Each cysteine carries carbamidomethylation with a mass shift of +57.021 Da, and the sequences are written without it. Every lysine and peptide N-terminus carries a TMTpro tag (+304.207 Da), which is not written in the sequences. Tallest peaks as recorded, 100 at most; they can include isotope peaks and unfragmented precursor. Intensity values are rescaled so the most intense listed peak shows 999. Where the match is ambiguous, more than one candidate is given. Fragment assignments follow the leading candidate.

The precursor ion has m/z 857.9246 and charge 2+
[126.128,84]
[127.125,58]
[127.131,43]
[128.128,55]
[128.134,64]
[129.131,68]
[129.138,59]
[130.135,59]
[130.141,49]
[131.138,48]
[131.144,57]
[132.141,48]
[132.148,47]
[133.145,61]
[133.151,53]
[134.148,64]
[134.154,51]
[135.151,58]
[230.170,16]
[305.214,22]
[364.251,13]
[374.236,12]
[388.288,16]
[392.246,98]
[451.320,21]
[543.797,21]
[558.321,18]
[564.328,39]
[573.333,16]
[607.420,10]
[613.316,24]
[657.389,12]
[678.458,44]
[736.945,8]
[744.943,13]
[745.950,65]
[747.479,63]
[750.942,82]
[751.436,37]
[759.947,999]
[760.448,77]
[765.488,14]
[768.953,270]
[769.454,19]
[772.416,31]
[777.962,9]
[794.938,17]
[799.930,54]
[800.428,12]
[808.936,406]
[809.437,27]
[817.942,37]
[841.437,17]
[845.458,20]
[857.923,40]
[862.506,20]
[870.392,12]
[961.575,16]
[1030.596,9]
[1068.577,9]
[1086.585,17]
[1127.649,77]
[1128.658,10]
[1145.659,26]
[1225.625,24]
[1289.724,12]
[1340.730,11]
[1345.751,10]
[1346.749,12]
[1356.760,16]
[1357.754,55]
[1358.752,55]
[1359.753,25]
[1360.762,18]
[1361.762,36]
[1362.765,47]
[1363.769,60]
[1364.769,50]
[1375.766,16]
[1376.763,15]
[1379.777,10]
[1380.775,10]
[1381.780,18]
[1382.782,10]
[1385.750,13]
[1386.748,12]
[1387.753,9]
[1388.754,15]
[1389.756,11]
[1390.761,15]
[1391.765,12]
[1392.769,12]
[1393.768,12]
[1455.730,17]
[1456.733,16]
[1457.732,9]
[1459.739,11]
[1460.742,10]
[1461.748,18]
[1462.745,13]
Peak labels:
  451.32 y1
  607.42 y2
  678.46 y3
  845.46 y4
  870.39 b5
  747.48 y4-98
  862.51 y5-98
  961.58 y6-98
  1145.66 y8-98
  1225.63 y8-18
  573.33 y8-98^2
  613.32 y8-18^2
  558.32 b3-98
  657.39 b4-98
  772.42 b5-98
  808.94 precursor-98^2
  857.92 precursor^2
  305.21 whole tag
  126.13 tag reporter
  127.13 tag reporter
  127.13 tag reporter
  128.13 tag reporter
  128.13 tag reporter
  129.13 tag reporter
  129.14 tag reporter
  130.14 tag reporter
  130.14 tag reporter
  131.14 tag reporter
  131.14 tag reporter
  132.14 tag reporter
  132.15 tag reporter
  133.15 tag reporter
  133.15 tag reporter
  134.15 tag reporter
  134.15 tag reporter
  135.15 tag reporter
  809.44 precursor-98^2 isotope
Suggested sequence: S[Phospho]PSVDS[Phospho]ARK 0.65; else SPS[Phospho]VDS[Phospho]ARK 0.30
The peaks do not settle the modification site.

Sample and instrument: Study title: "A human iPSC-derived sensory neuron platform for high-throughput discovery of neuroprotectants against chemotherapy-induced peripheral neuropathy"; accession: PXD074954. Sampled organism(s): Homo sapiens. Recorded for this sample: run type: fraction series; extract: Fe-NTA phosphopeptide enrichment; fraction: 11. Digestion of the proteins employed trypsin. The instrument in this experiment was Orbitrap Ascend; ions were fragmented by HCD.